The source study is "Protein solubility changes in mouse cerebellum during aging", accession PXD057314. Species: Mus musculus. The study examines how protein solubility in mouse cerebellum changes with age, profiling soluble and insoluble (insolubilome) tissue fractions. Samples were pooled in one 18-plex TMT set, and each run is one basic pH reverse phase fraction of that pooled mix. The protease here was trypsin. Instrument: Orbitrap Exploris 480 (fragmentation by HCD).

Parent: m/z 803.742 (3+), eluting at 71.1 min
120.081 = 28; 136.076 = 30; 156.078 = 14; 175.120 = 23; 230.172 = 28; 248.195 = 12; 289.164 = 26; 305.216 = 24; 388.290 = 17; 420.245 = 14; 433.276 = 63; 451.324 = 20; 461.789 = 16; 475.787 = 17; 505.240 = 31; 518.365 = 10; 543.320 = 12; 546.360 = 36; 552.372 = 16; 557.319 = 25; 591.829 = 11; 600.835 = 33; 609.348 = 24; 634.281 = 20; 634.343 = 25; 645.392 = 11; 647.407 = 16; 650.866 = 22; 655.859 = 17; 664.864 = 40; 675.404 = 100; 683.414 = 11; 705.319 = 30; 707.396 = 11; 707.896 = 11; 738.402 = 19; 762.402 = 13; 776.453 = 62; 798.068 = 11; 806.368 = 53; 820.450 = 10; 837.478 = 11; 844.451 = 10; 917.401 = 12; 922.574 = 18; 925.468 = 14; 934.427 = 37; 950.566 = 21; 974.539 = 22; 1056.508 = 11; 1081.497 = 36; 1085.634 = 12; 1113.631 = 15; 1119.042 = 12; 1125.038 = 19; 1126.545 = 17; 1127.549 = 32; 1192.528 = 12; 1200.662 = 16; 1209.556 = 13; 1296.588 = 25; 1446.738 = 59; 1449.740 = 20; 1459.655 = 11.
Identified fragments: 806.368 = y7+, 664.864 = b9++, 934.427 = y8+, 1081.497 = y9+, 600.835 = b8++, 505.240 = y4+, 705.319 = y6+, 136.076 = immonium Y, 120.081 = immonium F, 289.164 = y2+, 557.319 = b7++, 1296.588 = y11+, 305.216 = intact tag, 175.120 = y1+, 950.566 = b6+, 634.281 = y5+, 738.402 = b10++, 922.574 = a6+, 655.859 = b9-H2O++, 475.787 = b6++, 1200.662 = b8+, 1113.631 = b7+, 1209.556 = y10+, 917.401 = y8-NH3+, 1192.528 = y10-NH3+, 1085.634 = a7+, 1459.655 = y12+, 837.478 = b5+, 798.068 = parent-NH3+++, 591.829 = b8-H2O++, 820.450 = b5-NH3+
Best match: (+304.21)-RSTSTLYSQFQTAESENR
Certainty: 0.99
Calculated monoisotopic mass: 2408.1893 Da; Matched intensity: 47%; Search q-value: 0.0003; Protein: Myotubularin-related protein 5 (Sbf1, Q6ZPE2); Location: 1745-1762; Species: Mus musculus; Order taken from the database: R1-T5, S15-E16